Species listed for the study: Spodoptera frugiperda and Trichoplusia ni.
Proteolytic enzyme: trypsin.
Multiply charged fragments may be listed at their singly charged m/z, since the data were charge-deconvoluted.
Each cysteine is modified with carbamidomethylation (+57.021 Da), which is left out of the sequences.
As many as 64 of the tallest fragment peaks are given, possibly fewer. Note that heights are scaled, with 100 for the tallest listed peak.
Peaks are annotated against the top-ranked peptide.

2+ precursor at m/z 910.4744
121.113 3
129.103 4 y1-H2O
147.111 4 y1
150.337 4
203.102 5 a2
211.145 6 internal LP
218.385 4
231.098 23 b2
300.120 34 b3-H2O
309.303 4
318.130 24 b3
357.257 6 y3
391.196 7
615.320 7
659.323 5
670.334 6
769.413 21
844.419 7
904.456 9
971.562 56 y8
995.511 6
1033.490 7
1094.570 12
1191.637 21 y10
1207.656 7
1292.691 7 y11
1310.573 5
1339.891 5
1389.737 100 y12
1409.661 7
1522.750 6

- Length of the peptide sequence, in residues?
  Residues: 16.

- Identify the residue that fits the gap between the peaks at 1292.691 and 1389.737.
  The two peaks differ by 97.046; this matches proline (P), residue mass 97.053.

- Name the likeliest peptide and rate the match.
  1. TESLPTGYPLFQEPLK | high

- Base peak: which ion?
  m/z 1389.737 is assigned as y12, that is, the last 12 residues (PTGYPLFQEPLK), charge 1+.

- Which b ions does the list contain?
  b2 and b3.

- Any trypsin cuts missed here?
  The peptide contains none.